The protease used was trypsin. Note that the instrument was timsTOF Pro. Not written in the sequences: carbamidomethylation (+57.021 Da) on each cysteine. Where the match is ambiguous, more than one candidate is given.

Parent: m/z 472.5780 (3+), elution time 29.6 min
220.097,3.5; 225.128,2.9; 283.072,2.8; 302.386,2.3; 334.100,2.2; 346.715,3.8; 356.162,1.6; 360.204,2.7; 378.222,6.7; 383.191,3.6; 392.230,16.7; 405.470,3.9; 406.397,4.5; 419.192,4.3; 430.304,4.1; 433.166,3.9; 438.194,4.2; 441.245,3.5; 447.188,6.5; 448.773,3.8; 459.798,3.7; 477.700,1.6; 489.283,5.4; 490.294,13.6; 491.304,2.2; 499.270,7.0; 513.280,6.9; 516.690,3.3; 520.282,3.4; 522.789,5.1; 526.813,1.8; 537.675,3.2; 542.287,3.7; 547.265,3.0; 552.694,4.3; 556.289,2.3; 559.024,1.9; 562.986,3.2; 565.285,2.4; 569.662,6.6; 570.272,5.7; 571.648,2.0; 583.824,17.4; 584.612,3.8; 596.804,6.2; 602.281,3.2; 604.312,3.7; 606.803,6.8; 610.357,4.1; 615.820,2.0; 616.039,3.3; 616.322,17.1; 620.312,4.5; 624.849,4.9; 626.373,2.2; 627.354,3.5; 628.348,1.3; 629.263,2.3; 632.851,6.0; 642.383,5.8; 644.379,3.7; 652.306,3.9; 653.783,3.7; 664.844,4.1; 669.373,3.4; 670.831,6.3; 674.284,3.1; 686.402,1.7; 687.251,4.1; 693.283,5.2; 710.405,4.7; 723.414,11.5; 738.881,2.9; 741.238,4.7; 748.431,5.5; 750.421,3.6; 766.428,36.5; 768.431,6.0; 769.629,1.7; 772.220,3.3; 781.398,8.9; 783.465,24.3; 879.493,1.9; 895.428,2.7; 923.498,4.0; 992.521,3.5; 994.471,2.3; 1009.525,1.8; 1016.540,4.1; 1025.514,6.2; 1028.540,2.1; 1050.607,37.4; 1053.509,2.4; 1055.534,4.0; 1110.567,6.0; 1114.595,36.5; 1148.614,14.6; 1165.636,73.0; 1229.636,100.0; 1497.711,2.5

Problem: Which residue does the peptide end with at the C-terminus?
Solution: The residue is arginine (R).

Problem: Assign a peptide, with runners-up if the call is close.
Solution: SVDSMIPIGRGQR, confident, 98%

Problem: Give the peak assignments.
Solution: {"y11": 1229.64, "y10": 1114.60, "y7-NH3": 766.43, "y7": 783.47, "y7++": 392.23, "y4-NH3": 499.27, "y11-NH3++": 606.80, "int(DSMI)": 447.19, "y8++": 448.77, "y6-NH3": 669.37, "y5-NH3": 556.29, "y6": 686.40}

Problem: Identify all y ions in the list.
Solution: y6, y7, y8, y10 and y11.

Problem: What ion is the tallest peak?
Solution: Assignment for m/z 1229.636: y11, i.e. the last 11 residues (DSMIPIGRGQR), charge 1+.